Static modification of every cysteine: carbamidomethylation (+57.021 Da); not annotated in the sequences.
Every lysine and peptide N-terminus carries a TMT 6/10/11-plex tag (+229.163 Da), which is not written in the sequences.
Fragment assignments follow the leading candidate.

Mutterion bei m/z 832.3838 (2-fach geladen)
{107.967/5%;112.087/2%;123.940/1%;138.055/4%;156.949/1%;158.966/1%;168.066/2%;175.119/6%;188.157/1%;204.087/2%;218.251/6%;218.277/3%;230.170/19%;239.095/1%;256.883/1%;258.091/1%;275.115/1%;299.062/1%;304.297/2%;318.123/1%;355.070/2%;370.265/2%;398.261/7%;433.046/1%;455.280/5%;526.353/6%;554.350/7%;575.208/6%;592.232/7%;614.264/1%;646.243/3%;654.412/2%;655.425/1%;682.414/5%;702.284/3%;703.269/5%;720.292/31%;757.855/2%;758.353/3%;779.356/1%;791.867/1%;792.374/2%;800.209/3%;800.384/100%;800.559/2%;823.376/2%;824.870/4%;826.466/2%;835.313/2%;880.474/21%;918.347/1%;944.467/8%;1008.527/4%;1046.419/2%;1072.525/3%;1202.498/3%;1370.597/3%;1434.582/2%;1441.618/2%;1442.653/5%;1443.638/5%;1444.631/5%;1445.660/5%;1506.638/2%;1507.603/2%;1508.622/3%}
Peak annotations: 800.384 is prec-CH4SO 2+, 720.292 is y5, 880.474 is b7-CH4SO, 230.170 is cleaved tag, 944.467 is b7, 592.232 is y4, 398.261 is b2, 554.350 is b4, 575.208 is y4-NH3, 175.119 is y1, 526.353 is a4, 703.269 is y5-NH3, 455.280 is b3, 682.414 is b5, 1008.527 is b8-CH4SO, 1072.525 is b8, 1202.498 is y10-CH4SO, 654.412 is a5, 1046.419 is y8-CH4SO, 370.265 is a2, 112.087 is immonium R-NH3, 823.376 is prec-H2O 2+, 835.313 is y6, 318.123 is y2-NH3
Candidates:
1. PAGVQM(ox)DQPCCR - confident
Formula: C63[13C]4H111N20[15N]O22S3
Precursor error: +3.1 ppm
Intensity explained: 72%
Protein match: Endophilin-A1 (Sh3gl2, O35179)
Position in protein: 285-296
Neutral mass: 1662.753 Da

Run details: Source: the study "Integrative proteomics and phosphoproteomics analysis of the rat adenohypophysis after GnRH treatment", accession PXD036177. Organism(s): Rattus norvegicus. Sample conditions: material: adenohypophysis; multiplexed conditions: negative control and GnRH (gonadorelin) treated. Protease used: trypsin. Precursors were fragmented using HCD; instrument: Q Exactive HF.